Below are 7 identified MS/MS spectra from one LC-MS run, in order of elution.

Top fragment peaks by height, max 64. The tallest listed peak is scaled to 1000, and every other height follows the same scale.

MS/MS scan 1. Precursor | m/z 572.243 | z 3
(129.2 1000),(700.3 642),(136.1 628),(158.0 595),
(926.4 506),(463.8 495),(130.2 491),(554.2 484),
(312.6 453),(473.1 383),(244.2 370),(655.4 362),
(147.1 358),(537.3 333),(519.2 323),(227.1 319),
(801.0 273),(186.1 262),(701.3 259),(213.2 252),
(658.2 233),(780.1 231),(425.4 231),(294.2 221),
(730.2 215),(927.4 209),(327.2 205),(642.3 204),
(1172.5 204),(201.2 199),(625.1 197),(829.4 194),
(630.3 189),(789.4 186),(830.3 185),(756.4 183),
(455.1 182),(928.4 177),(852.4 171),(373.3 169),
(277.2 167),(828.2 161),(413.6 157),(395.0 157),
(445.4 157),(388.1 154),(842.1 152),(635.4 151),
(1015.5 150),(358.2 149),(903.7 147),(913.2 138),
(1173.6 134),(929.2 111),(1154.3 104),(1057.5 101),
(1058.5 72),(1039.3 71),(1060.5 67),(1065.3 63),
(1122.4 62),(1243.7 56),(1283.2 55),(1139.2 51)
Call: NAGYHDMPEYENFK, 0.99
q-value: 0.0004
Order taken from the database: G3-Y4, E11-N12
Annotated peaks:
(129.2 1000) = ?,(700.3 642) = y5,(136.1 628) = Imm-Y,(158.0 595) = a2,
(926.4 506) = y7,(463.8 495) = y7²⁺,(130.2 491) = ?,(554.2 484) = ?,
(312.6 453) = ?,(473.1 383) = ?,(244.2 370) = ?,(655.4 362) = y10²⁺,
(147.1 358) = y1,(537.3 333) = y4,(519.2 323) = y4-H2O,(227.1 319) = ?,
(801.0 273) = y13²⁺,(186.1 262) = b2,(701.3 259) = y5 iso1,(213.2 252) = ?,
(658.2 233) = b6,(780.1 231) = ?,(425.4 231) = ?,(294.2 221) = y2,
(730.2 215) = ?,(927.4 209) = y7 iso1,(327.2 205) = ?,(642.3 204) = ?,
(1172.5 204) = y9,(201.2 199) = ?,(625.1 197) = ?,(829.4 194) = y6,
(630.3 189) = a6,(789.4 186) = b7,(830.3 185) = ?,(756.4 183) = y12-H2O²⁺,
(455.1 182) = ?,(928.4 177) = ?,(852.4 171) = ?,(373.3 169) = ?,
(277.2 167) = ?,(828.2 161) = ?,(413.6 157) = ?,(395.0 157) = b7²⁺,
(445.4 157) = ?,(388.1 154) = b4-H2O,(842.1 152) = ?,(635.4 151) = ?,
(1015.5 150) = ?,(358.2 149) = ?,(903.7 147) = ?,(913.2 138) = ?,
(1173.6 134) = y9 iso1,(929.2 111) = ?,(1154.3 104) = ?,(1057.5 101) = y8,
(1058.5 72) = y8 iso1,(1039.3 71) = ?,(1060.5 67) = ?,(1065.3 63) = ?,
(1122.4 62) = ?,(1243.7 56) = ?,(1283.2 55) = ?,(1139.2 51) = ?

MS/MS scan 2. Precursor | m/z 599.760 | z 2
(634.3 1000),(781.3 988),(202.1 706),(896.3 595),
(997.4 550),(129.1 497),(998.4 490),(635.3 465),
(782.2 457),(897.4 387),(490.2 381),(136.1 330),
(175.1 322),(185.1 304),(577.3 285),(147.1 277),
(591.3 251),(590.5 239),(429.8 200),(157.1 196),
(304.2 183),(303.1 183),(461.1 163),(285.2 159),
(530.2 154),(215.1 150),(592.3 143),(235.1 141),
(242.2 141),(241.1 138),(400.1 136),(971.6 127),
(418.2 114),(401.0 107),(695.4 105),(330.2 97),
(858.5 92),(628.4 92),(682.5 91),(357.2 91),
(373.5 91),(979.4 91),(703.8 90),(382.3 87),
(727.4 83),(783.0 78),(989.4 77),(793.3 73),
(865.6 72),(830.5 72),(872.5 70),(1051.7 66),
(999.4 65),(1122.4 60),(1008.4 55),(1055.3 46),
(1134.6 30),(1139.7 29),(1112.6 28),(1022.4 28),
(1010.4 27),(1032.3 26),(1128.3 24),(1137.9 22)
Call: SNTDFGSWER, 0.99
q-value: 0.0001
Order taken from the database: S1-N2
Annotated peaks:
(634.3 1000) = y5,(781.3 988) = y6,(202.1 706) = b2,(896.3 595) = y7,
(997.4 550) = y8,(129.1 497) = ?,(998.4 490) = ?,(635.3 465) = y5 iso1,
(782.2 457) = y6 iso1,(897.4 387) = y7 iso1,(490.2 381) = y3,(136.1 330) = ?,
(175.1 322) = y1,(185.1 304) = b2-NH3,(577.3 285) = y4,(147.1 277) = ?,
(591.3 251) = ?,(590.5 239) = ?,(429.8 200) = ?,(157.1 196) = y1-H2O,
(304.2 183) = y2,(303.1 183) = b3,(461.1 163) = ?,(285.2 159) = b3-H2O,
(530.2 154) = ?,(215.1 150) = ?,(592.3 143) = ?,(235.1 141) = ?,
(242.2 141) = ?,(241.1 138) = ?,(400.1 136) = b4-H2O,(971.6 127) = ?,
(418.2 114) = b4,(401.0 107) = ?,(695.4 105) = ?,(330.2 97) = ?,
(858.5 92) = ?,(628.4 92) = ?,(682.5 91) = ?,(357.2 91) = ?,
(373.5 91) = ?,(979.4 91) = y8-H2O,(703.8 90) = ?,(382.3 87) = y6-H2O²⁺,
(727.4 83) = ?,(783.0 78) = ?,(989.4 77) = ?,(793.3 73) = ?,
(865.6 72) = ?,(830.5 72) = ?,(872.5 70) = ?,(1051.7 66) = ?,
(999.4 65) = ?,(1122.4 60) = ?,(1008.4 55) = ?,(1055.3 46) = ?,
(1134.6 30) = ?,(1139.7 29) = ?,(1112.6 28) = ?,(1022.4 28) = ?,
(1010.4 27) = ?,(1032.3 26) = ?,(1128.3 24) = ?,(1137.9 22) = ?

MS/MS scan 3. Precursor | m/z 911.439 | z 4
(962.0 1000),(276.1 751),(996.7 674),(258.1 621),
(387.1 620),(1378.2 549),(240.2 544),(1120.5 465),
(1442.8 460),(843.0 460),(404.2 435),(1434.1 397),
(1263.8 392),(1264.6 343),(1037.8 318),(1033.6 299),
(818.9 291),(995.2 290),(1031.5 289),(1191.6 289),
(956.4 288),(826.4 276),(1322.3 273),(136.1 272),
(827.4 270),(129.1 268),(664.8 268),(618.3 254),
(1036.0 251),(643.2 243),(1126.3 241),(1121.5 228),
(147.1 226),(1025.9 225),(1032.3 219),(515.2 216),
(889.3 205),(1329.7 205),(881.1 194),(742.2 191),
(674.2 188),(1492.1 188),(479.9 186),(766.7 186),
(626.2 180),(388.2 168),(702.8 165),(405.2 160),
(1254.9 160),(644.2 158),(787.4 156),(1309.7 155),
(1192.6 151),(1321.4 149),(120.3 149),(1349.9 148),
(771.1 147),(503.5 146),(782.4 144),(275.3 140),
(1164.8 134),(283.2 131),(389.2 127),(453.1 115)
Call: EQFQQVELDSNQTRPSTTTSSSASSTNIDDLKK, 0.99
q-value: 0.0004
Order taken from the database: E1-Q2, F3-Q4, S10-T17, T18-S22, S25-I28, D30-L31
Annotated peaks:
(962.0 1000) = y27³⁺,(276.1 751) = ?,(996.7 674) = ?,(258.1 621) = b2,
(387.1 620) = b3-H2O,(1378.2 549) = ?,(240.2 544) = ?,(1120.5 465) = y10,
(1442.8 460) = ?,(843.0 460) = y24³⁺,(404.2 435) = ?,(1434.1 397) = ?,
(1263.8 392) = y24²⁺,(1264.6 343) = ?,(1037.8 318) = y29³⁺,(1033.6 299) = y9,
(818.9 291) = y16-H2O²⁺,(995.2 290) = b17²⁺,(1031.5 289) = ?,(1191.6 289) = y11,
(956.4 288) = ?,(826.4 276) = ?,(1322.3 273) = ?,(136.1 272) = ?,
(827.4 270) = ?,(129.1 268) = ?,(664.8 268) = ?,(618.3 254) = y5,
(1036.0 251) = ?,(643.2 243) = b5-H2O,(1126.3 241) = ?,(1121.5 228) = y10 iso1,
(147.1 226) = y1,(1025.9 225) = ?,(1032.3 219) = ?,(515.2 216) = b4-H2O,
(889.3 205) = b7,(1329.7 205) = ?,(881.1 194) = y25³⁺,(742.2 191) = ?,
(674.2 188) = ?,(1492.1 188) = y28²⁺,(479.9 186) = ?,(766.7 186) = ?,
(626.2 180) = ?,(388.2 168) = ?,(702.8 165) = ?,(405.2 160) = ?,
(1254.9 160) = ?,(644.2 158) = ?,(787.4 156) = ?,(1309.7 155) = ?,
(1192.6 151) = y11 iso1,(1321.4 149) = y25²⁺,(120.3 149) = Imm-F,(1349.9 148) = ?,
(771.1 147) = ?,(503.5 146) = y4,(782.4 144) = ?,(275.3 140) = y2,
(1164.8 134) = ?,(283.2 131) = ?,(389.2 127) = ?,(453.1 115) = ?

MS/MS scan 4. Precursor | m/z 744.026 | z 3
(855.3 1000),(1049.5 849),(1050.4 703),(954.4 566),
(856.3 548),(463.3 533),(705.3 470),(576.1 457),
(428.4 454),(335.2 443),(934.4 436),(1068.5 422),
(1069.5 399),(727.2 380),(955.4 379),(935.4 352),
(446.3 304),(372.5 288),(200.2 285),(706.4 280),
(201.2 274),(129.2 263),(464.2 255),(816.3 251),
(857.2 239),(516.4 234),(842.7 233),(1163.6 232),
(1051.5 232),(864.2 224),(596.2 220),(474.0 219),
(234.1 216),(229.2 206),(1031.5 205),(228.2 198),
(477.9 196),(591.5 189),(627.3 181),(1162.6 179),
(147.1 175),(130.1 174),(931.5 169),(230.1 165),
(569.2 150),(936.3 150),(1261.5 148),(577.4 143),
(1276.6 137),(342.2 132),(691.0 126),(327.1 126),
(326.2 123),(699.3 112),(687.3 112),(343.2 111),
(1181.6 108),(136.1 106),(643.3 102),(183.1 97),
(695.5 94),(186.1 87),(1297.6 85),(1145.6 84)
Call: VEEHTMQVNIDTQELQTSK, 0.99
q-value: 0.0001
Order taken from the database: V1-E2, E3-T5, T12-Q13
Annotated peaks:
(855.3 1000) = b7,(1049.5 849) = y9,(1050.4 703) = y9 iso1,(954.4 566) = b8,
(856.3 548) = b7 iso1,(463.3 533) = y4,(705.3 470) = y6,(576.1 457) = y5,
(428.4 454) = b7²⁺,(335.2 443) = y3,(934.4 436) = y8,(1068.5 422) = b9,
(1069.5 399) = ?,(727.2 380) = b6,(955.4 379) = b8 iso1,(935.4 352) = ?,
(446.3 304) = ?,(372.5 288) = ?,(200.2 285) = ?,(706.4 280) = y6 iso1,
(201.2 274) = ?,(129.2 263) = y1-H2O,(464.2 255) = ?,(816.3 251) = y7-NH3,
(857.2 239) = ?,(516.4 234) = ?,(842.7 233) = ?,(1163.6 232) = ?,
(1051.5 232) = ?,(864.2 224) = ?,(596.2 220) = b5,(474.0 219) = ?,
(234.1 216) = y2,(229.2 206) = b2,(1031.5 205) = y9-H2O,(228.2 198) = ?,
(477.9 196) = b8²⁺,(591.5 189) = b10²⁺,(627.3 181) = ?,(1162.6 179) = y10,
(147.1 175) = y1,(130.1 174) = ?,(931.5 169) = ?,(230.1 165) = ?,
(569.2 150) = ?,(936.3 150) = ?,(1261.5 148) = ?,(577.4 143) = ?,
(1276.6 137) = y11,(342.2 132) = ?,(691.0 126) = ?,(327.1 126) = ?,
(326.2 123) = ?,(699.3 112) = b12²⁺ or a6,(687.3 112) = y6-H2O,(343.2 111) = ?,
(1181.6 108) = b10,(136.1 106) = ?,(643.3 102) = ?,(183.1 97) = ?,
(695.5 94) = ?,(186.1 87) = ?,(1297.6 85) = ?,(1145.6 84) = ?

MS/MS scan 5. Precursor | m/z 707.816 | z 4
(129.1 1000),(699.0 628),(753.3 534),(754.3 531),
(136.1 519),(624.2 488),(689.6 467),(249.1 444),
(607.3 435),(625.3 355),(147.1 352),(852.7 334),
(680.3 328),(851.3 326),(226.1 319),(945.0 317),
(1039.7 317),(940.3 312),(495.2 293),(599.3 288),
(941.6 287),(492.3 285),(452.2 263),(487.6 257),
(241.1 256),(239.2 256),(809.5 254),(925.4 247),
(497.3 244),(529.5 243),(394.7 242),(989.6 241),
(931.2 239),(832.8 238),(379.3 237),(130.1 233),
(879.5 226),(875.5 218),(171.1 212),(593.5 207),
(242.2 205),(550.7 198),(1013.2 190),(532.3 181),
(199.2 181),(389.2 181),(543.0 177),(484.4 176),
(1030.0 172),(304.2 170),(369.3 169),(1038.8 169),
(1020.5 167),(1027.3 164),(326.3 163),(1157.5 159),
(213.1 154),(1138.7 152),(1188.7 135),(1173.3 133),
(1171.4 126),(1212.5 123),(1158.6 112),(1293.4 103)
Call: HTQQEEPTENEPDHSEYAVDLGFR, 0.90
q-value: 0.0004
Organism: Xenopus laevis
Order taken from the database: H1-Q4, P7-E16, A18-V19, G22-R24
Annotated peaks:
(129.1 1000) = ?,(699.0 628) = ?,(753.3 534) = b6 or y13²⁺,(754.3 531) = ?,
(136.1 519) = Imm-Y,(624.2 488) = b5,(689.6 467) = ?,(249.1 444) = ?,
(607.3 435) = y5,(625.3 355) = ?,(147.1 352) = ?,(852.7 334) = ?,
(680.3 328) = ?,(851.3 326) = ?,(226.1 319) = ?,(945.0 317) = b16²⁺,
(1039.7 317) = ?,(940.3 312) = y8,(495.2 293) = b4,(599.3 288) = ?,
(941.6 287) = ?,(492.3 285) = y4,(452.2 263) = ?,(487.6 257) = ?,
(241.1 256) = ?,(239.2 256) = b2 or b4-H2O²⁺,(809.5 254) = ?,(925.4 247) = ?,
(497.3 244) = ?,(529.5 243) = ?,(394.7 242) = ?,(989.6 241) = ?,
(931.2 239) = ?,(832.8 238) = ?,(379.3 237) = y3,(130.1 233) = ?,
(879.5 226) = ?,(875.5 218) = ?,(171.1 212) = ?,(593.5 207) = ?,
(242.2 205) = ?,(550.7 198) = ?,(1013.2 190) = ?,(532.3 181) = ?,
(199.2 181) = ?,(389.2 181) = y7²⁺,(543.0 177) = ?,(484.4 176) = ?,
(1030.0 172) = ?,(304.2 170) = y5²⁺ or y2-H2O,(369.3 169) = ?,(1038.8 169) = y18²⁺,
(1020.5 167) = ?,(1027.3 164) = ?,(326.3 163) = ?,(1157.5 159) = ?,
(213.1 154) = ?,(1138.7 152) = ?,(1188.7 135) = ?,(1173.3 133) = ?,
(1171.4 126) = ?,(1212.5 123) = ?,(1158.6 112) = ?,(1293.4 103) = ?

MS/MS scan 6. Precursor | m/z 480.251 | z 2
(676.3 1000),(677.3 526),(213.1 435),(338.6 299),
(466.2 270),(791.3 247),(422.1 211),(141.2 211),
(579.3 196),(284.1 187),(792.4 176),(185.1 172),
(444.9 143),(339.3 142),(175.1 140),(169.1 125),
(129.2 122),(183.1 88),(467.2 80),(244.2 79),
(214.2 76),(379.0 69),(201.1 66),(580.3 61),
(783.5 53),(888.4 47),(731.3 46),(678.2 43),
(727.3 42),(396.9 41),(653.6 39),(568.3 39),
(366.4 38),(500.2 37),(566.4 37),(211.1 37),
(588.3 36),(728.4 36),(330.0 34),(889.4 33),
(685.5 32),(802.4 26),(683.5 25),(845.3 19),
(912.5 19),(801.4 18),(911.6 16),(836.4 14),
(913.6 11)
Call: APDPLSGFR, 0.99
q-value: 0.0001
Organism: Xenopus laevis
Order taken from the database: G7-F8
Annotated peaks:
(676.3 1000) = y6,(677.3 526) = y6 iso1,(213.1 435) = ?,(338.6 299) = y6²⁺,
(466.2 270) = y4,(791.3 247) = y7,(422.1 211) = ?,(141.2 211) = a2,
(579.3 196) = y5,(284.1 187) = b3,(792.4 176) = ?,(185.1 172) = ?,
(444.9 143) = y8²⁺,(339.3 142) = ?,(175.1 140) = y1,(169.1 125) = b2,
(129.2 122) = ?,(183.1 88) = ?,(467.2 80) = y4 iso1,(244.2 79) = ?,
(214.2 76) = ?,(379.0 69) = y3,(201.1 66) = ?,(580.3 61) = y5 iso1,
(783.5 53) = ?,(888.4 47) = y8,(731.3 46) = ?,(678.2 43) = ?,
(727.3 42) = ?,(396.9 41) = ?,(653.6 39) = ?,(568.3 39) = ?,
(366.4 38) = ?,(500.2 37) = ?,(566.4 37) = ?,(211.1 37) = ?,
(588.3 36) = ?,(728.4 36) = ?,(330.0 34) = ?,(889.4 33) = y8 iso1,
(685.5 32) = ?,(802.4 26) = ?,(683.5 25) = ?,(845.3 19) = ?,
(912.5 19) = ?,(801.4 18) = ?,(911.6 16) = ?,(836.4 14) = ?,
(913.6 11) = ?

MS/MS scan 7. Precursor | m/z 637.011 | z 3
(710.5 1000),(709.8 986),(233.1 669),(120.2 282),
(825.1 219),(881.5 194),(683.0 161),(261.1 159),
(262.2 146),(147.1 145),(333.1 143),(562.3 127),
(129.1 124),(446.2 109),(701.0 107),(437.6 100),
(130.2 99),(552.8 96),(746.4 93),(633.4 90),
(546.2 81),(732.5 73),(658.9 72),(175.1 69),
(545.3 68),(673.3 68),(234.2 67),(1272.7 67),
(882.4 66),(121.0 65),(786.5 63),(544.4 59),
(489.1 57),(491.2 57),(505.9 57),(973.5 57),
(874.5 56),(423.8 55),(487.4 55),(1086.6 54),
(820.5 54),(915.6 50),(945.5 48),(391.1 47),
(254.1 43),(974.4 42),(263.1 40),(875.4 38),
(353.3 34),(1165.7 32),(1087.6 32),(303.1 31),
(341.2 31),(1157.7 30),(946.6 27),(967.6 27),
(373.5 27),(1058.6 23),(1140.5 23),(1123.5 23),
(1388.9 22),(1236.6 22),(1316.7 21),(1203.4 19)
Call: FIDDPRHIEIQVLADK, 0.99
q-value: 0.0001
Organism: Xenopus laevis
Order taken from the database: F1-I2, P5-R6, H7-I8, A14-D15
Annotated peaks:
(710.5 1000) = ?,(709.8 986) = y12²⁺,(233.1 669) = a2,(120.2 282) = ?,
(825.1 219) = y14²⁺,(881.5 194) = y15²⁺ or b7,(683.0 161) = b11²⁺,(261.1 159) = b2,
(262.2 146) = ?,(147.1 145) = y1,(333.1 143) = y3,(562.3 127) = b9²⁺,
(129.1 124) = y1-H2O,(446.2 109) = y4,(701.0 107) = y12-H2O²⁺,(437.6 100) = ?,
(130.2 99) = ?,(552.8 96) = ?,(746.4 93) = ?,(633.4 90) = ?,
(546.2 81) = ?,(732.5 73) = b12²⁺,(658.9 72) = ?,(175.1 69) = ?,
(545.3 68) = y5,(673.3 68) = y6,(234.2 67) = ?,(1272.7 67) = ?,
(882.4 66) = ?,(121.0 65) = ?,(786.5 63) = y7,(544.4 59) = ?,
(489.1 57) = ?,(491.2 57) = b4,(505.9 57) = ?,(973.5 57) = ?,
(874.5 56) = ?,(423.8 55) = ?,(487.4 55) = ?,(1086.6 54) = ?,
(820.5 54) = ?,(915.6 50) = y8,(945.5 48) = ?,(391.1 47) = ?,
(254.1 43) = ?,(974.4 42) = ?,(263.1 40) = ?,(875.4 38) = ?,
(353.3 34) = ?,(1165.7 32) = y10,(1087.6 32) = ?,(303.1 31) = ?,
(341.2 31) = ?,(1157.7 30) = ?,(946.6 27) = ?,(967.6 27) = ?,
(373.5 27) = ?,(1058.6 23) = ?,(1140.5 23) = ?,(1123.5 23) = b9,
(1388.9 22) = ?,(1236.6 22) = b10,(1316.7 21) = ?,(1203.4 19) = ?

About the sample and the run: Biological source: Xenopus laevis. Recorded for this sample: material: egg extract; extract: biotinylated H3.3 N-terminal tail peptide pull-down, streptavidin beads. Proteolysis: trypsin. The mass spectrometer used was Orbitrap Fusion, with HCD as the fragmentation method. The fragment scans are low resolution (about ±0.5 m/z).